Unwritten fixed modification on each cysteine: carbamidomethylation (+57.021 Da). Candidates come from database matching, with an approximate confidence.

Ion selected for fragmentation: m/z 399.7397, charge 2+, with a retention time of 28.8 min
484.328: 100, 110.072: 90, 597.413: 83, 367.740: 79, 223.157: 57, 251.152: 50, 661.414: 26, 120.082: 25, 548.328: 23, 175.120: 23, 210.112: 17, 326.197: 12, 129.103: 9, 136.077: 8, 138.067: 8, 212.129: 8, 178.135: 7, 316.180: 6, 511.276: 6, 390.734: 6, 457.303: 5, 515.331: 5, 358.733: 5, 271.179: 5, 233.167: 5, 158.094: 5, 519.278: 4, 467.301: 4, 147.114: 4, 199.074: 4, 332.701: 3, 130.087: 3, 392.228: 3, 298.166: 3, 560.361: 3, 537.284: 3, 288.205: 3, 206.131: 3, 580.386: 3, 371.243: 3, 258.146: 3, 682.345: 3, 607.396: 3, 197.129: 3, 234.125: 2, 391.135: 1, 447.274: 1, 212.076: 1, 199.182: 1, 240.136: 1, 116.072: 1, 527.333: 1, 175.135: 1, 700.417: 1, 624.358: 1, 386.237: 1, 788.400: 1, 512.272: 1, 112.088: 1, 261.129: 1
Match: HLM[Oxidation]LLR
Match probability: 0.90
Other candidates: none
PTMs: oxidation on M3
Molecular formula: C35H63N11O8S
Monoisotopic mass: 797.4582 Da
Precursor mass error: +8.3 ppm
Bonds covered: 4 of 5
Source protein: Rabankyrin-5 (ANKFY1, Q9P2R3)
Observed mass: 797.465 Da
Order taken from the database: M3-L4
Fragment annotation: 175.12: y1+, 288.21: y2+, 548.33: y4+, 661.41: y5+, 251.15: b2+, 511.28: b4+, 624.36: b5+, 158.09: y1-NH3+, 271.18: y2-NH3+, 484.33: y4-CH4SO+, 597.41: y5-CH4SO+, 447.27: b4-CH4SO+, 560.36: b5-CH4SO+, 223.16: a2+, 367.74: precursor-CH4SO++, 390.73: precursor-H2O++, 110.07: immonium H, 112.09: immonium R-NH3

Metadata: Material from Homo sapiens was analysed. Proteolysis was carried out with trypsin. The technique used to fragment the peptides was HCD.